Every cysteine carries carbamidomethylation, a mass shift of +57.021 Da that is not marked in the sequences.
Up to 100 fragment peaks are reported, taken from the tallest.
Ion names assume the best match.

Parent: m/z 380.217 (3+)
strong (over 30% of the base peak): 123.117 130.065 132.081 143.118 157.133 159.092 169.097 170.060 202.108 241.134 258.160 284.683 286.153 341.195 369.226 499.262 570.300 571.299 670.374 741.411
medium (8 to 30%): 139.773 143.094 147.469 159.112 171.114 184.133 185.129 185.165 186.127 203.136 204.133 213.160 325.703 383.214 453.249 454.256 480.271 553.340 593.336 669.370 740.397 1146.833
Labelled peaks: {"imm(W)": 159.092, "y2": 204.133, "y5-H2O 2+": 241.134, "a2": 258.160, "b2": 286.153, "y3": 341.195, "y5": 499.262, "y6": 570.300, "y7": 669.370, "y8": 740.397}
Rank 1: WVLAVAGTHGK (0.99)
Modified residues: none | Elemental formula: C53H83N15O13 | Calculated mass: 1137.6295 Da | Intensity explained: 33% | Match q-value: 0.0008 | Organism: Escherichia coli | Precursor neutral mass: 1137.629 Da

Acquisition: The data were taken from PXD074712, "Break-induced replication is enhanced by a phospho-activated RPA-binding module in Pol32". The study covers Escherichia coli and Saccharomyces cerevisiae. The peptides result from digestion with trypsin. MS2 spectra: HCD, acquired on Orbitrap Exploris 480.